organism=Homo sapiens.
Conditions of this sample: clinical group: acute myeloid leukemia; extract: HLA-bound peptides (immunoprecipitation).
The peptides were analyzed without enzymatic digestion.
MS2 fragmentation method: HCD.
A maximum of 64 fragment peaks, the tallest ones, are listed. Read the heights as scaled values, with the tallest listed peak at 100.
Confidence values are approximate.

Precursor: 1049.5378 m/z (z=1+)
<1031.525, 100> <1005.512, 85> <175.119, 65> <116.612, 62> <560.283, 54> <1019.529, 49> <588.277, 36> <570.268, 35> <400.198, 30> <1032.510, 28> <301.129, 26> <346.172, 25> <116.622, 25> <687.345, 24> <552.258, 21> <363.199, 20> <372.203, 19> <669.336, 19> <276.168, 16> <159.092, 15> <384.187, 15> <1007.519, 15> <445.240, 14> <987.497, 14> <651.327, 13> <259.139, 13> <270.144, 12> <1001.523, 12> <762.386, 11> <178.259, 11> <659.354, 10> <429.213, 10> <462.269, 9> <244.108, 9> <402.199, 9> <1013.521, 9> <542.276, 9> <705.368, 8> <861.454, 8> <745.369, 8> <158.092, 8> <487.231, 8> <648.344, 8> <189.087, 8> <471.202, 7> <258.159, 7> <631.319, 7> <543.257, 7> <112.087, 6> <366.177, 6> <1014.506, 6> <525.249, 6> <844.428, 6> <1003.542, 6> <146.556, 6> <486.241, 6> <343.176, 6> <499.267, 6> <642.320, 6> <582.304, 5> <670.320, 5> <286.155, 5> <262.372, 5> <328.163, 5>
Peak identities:
175.12	y1
276.17	y2
363.20	y3
462.27	y4
648.34	y5
705.37	y6
762.39	y7
861.45	y8
189.09	b2
402.20	b5
588.28	b6
687.35	b7
631.32	y5-NH3
745.37	y7-NH3
844.43	y8-NH3
384.19	b5-H2O
570.27	b6-H2O
669.34	b7-H2O
560.28	a6
659.35	a7
1031.53	p-H2O
1032.51	p-NH3
244.11	int GW
258.16	int WV-CO
286.16	int WV
301.13	int GGW
343.18	int GWV
400.20	int VGGW
112.09	imm(R-NH3)
159.09	imm(W)
Call: STVGGWVSTR
Match probability: 99%
Mods: none
Calculated monoisotopic mass: 1048.5302 Da
Matched intensity: 54%
Cleavages seen: 8 of 9
From protein: Alkyldihydroxyacetonephosphate synthase, peroxisomal (AGPS, O00116)
Protein's organism: Homo sapiens